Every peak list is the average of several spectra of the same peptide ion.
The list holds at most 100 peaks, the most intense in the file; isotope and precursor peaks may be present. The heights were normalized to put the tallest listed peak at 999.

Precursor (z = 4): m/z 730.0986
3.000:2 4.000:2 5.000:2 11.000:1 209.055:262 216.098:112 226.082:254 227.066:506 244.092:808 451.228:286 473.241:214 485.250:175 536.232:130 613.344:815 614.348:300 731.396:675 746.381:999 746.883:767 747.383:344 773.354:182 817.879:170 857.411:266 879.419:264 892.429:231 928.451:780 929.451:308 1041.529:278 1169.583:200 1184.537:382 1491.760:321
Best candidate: DQPIFDYHC[Carbamidomethyl]HLPPQQIAEDYRFK
Confidence: probable
Calculated monoisotopic mass: 2916.3653 Da
Matched intensity: 77%
Cleavages seen: 7 of 22
From protein: Uronate isomerase (uxaC, P0A8G3)
Residues: 26-48
Organism: Escherichia coli
What each peak is:
m/z 216.10: a2
m/z 226.08: b2-H2O
m/z 227.07: b2-NH3
m/z 244.09: b2
m/z 451.23: internal-PPQQ
m/z 473.24: internal-PIFD
m/z 613.34: y4
m/z 614.35: y4 isotope
m/z 746.38: y12^2
m/z 746.88: y12^2 isotope
m/z 747.38: y12^2 2nd isotope
m/z 773.35: internal-PIFDYH
m/z 857.41: y6
m/z 928.45: y7
m/z 929.45: y7 isotope
m/z 1041.53: y8
m/z 1169.58: y9
m/z 1491.76: y12

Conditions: Taxon: Escherichia coli. For these spectra the fragmentation method was HCD.